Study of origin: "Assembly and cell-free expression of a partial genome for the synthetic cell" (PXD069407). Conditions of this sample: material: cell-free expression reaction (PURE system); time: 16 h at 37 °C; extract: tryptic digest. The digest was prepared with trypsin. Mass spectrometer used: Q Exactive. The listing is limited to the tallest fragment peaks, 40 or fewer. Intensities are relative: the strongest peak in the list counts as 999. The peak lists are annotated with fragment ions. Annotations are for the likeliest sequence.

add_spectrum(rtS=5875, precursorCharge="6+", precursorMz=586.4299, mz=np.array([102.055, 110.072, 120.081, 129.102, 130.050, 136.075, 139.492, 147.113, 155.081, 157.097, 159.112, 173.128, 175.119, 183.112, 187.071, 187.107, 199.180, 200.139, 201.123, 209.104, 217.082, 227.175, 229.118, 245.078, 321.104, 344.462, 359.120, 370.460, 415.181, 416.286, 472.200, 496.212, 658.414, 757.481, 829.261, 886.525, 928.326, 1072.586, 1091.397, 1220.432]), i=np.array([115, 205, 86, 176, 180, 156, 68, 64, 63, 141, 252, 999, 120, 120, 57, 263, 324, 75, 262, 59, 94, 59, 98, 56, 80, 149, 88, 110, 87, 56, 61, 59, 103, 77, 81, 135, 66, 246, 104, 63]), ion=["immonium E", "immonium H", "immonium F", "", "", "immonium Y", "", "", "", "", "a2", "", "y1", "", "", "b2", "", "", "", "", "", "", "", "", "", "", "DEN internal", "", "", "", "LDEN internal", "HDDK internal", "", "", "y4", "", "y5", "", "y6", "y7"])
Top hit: VSILDENIAHDDKPGLYFHEEYVDMC[+305.0682]R [40%]
Observed mass: 3512.536 Da